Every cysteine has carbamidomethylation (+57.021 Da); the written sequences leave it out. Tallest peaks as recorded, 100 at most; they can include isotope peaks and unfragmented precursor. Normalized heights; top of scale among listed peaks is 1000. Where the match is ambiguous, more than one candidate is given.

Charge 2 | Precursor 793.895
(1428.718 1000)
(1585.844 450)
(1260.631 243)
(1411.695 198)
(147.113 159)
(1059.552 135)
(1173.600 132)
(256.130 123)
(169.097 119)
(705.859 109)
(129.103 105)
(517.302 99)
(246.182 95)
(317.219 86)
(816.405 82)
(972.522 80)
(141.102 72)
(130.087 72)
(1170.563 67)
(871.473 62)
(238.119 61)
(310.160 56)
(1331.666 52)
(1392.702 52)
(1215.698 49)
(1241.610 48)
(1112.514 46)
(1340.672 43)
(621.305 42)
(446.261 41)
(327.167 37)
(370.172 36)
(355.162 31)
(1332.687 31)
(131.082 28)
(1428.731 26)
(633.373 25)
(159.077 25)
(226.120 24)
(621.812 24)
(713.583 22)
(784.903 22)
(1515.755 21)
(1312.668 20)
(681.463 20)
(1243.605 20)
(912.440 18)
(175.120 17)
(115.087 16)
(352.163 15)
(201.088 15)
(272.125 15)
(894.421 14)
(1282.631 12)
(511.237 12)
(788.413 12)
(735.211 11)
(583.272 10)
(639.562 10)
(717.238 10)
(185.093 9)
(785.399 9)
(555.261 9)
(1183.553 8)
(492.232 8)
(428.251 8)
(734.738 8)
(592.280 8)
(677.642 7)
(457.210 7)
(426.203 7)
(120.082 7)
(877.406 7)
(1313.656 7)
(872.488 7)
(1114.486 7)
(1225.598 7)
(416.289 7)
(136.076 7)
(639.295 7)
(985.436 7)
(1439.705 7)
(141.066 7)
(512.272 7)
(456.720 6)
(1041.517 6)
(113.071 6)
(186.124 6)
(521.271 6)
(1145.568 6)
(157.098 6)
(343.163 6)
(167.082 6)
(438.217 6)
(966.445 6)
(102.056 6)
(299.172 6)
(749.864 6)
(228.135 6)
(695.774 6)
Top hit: ASPASNSTK[Biotin]AEAVK
How sure: probable
Molecular formula: C66H111N19O24S; Matched intensity: 69%; Protein: P25-alpha (Tb04.2H8.1370, D6XFL0); Protein positions: 89-102; Precursor neutral mass: 1585.775 Da; Order not fixed by the main ion series: none
Peak assignments:
| m/z | ion |
|---|---|
| 147.113 | y1 |
| 246.182 | y2 |
| 317.219 | y3 |
| 446.261 | y4 |
| 517.302 | y5 |
| 871.473 | y6 |
| 972.522 | y7 |
| 1059.552 | y8 |
| 1173.600 | y9 |
| 1260.631 | y10 |
| 1331.666 | y11 |
| 1428.718 | y12 |
| 1515.755 | y13 |
| 159.077 | b2 |
| 256.130 | b3 |
| 327.167 | b4 |
| 129.103 | y1-H2O |
| 130.087 | y1-NH3 |
| 428.251 | y4-H2O |
| 521.271 | y8-H2O²⁺ |
| 1243.605 | y10-NH3 |
| 1313.656 | y11-H2O |
| 1411.695 | y12-NH3 |
| 705.859 | y12-H2O²⁺ |
| 749.864 | y13-NH3²⁺ |
| 141.066 | b2-H2O |
| 238.119 | b3-H2O |
| 131.082 | a2 |
| 228.135 | a3 |
| 299.172 | a4 |
| 141.102 | int. PA-CO |
| 157.098 | int. SP-CO |
| 167.082 | int. SP-H2O |
| 169.097 | int. PA |
| 185.093 | int. SP |
| 201.088 | int. AE |
| 272.125 | int. AEA |
| 343.163 | int. SPAS |
| 370.172 | int. PASN |
| 555.261 | int. K[Biotin]AE |
| 102.056 | Imm-E |

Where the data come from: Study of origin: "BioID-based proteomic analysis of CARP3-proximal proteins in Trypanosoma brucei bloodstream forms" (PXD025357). Sample from Trypanosoma brucei. Conditions of this sample: material: cells; time: bloodstream form. The proteins were cleaved with trypsin. Acquisition instrument: Q Exactive. The software merged each recognised isotope cluster into one peak at charge 1.